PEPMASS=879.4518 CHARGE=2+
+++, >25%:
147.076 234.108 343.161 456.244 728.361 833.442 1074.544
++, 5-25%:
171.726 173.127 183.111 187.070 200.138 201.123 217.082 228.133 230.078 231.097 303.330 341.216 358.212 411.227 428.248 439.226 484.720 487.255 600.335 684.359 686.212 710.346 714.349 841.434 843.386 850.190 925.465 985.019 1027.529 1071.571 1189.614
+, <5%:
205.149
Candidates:
1) IDNLIDPGSPFLELSQ: 90%
Formula: C79H124N18O27; Error: +0.4 ppm; Matched intensity: 69%; Backbone bonds with an ion: 6 of 15; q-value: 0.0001; Taxon: Homo sapiens; Precursor neutral mass: 1756.889 Da
Annotation:
147.076: y(1)
200.138: NL-CO internal
201.123: a(2)
217.082: y(2)-NH3
228.133: NL internal
230.078: DN internal
234.108: y(2)
341.216: NLI internal
343.161: b(3)
358.212: PFL internal
428.248: a(4)
439.226: b(4)-NH3
456.244: b(4)
487.255: PFLE internal
600.335: PFLEL internal
684.359: b(6)
833.442: y(7)
925.465: b(9)
1074.544: y(10)

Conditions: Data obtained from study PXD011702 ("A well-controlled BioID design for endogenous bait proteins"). The specimen is from Homo sapiens. Sample details: strain: HCT116; material: cells; treatment: doxorubicin and biotin; dose: doxorubicin 1 µM; biotin 50 µM; time: 24 h; medium: McCoy's 5A with dialyzed FBS; extract: streptavidin enrichment of biotinylated proteins. The peptides come from proteins digested with trypsin. Instrument used: Q Exactive. Charge deconvolution was applied to those fragments whose charge was readable.